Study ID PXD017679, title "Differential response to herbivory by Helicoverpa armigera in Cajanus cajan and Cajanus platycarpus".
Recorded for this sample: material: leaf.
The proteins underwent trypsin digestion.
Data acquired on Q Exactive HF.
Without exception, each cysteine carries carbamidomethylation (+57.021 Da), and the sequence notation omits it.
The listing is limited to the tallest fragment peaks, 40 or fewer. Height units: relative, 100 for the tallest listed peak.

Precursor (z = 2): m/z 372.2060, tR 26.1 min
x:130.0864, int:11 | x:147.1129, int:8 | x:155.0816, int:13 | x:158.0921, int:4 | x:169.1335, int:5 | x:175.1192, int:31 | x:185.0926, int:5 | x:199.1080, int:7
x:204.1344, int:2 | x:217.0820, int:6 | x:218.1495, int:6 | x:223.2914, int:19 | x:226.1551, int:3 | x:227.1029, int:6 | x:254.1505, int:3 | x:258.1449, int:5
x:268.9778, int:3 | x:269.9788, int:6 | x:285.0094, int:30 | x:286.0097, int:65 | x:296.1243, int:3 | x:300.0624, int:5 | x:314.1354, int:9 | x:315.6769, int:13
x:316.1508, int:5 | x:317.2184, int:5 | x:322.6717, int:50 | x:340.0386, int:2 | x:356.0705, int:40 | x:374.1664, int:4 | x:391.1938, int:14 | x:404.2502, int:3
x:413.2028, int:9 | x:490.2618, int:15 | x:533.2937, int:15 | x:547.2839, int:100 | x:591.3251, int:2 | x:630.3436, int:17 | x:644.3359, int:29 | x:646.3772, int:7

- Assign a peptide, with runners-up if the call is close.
  VPGVTDR
Assignment confidence: near certain

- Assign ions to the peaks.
  y1 +R (175.1192), y3 +TD (391.1938), y4 +V (490.2618), y5 +G (547.2839), y6 +P (644.3359), y6^2 (322.6717), b3 +VPG (254.1505), y1-NH3 (158.0921), y3-NH3 (374.1664), a2 (169.1335), a3 (226.1551), internal PG (155.0816), internal TD (217.0820), internal GVT (258.1449), internal VTD (316.1508)

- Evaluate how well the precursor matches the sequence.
  The expected m/z is 372.2060, making the error +0.1 ppm.